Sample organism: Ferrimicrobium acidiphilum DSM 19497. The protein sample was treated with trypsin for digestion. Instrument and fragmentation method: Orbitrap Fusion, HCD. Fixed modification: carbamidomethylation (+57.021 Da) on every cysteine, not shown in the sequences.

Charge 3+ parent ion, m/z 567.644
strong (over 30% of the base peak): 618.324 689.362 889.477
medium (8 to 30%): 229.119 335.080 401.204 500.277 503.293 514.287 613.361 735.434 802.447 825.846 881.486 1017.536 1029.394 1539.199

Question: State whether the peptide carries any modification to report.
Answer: Modifications to report: none.

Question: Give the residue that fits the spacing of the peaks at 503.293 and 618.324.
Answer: Observed 115.031, residue mass 115.027, matched to aspartate (D).

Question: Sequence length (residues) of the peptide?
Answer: Number of residues: 16.

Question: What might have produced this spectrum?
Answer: LDATLVAQSIADQISR
P(correct): 99%

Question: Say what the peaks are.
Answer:
503.29 → y4
618.32 → y5
689.36 → y6
802.45 → y7
889.48 → y8
1017.54 → y9
229.12 → b2
401.20 → b4
514.29 → b5
613.36 → b6
881.49 → b9-H2O

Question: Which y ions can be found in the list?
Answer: y4, y5, y6, y7, y8 and y9.

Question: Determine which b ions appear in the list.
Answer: b2, b4, b5 and b6.

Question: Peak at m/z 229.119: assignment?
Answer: mz=229.119; ion=b2; description=the first 2 residues (LD), charge 1+

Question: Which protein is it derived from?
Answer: Small ribosomal subunit protein uS3 (rpsC, A0A0D8FWT4), residues 111 to 126.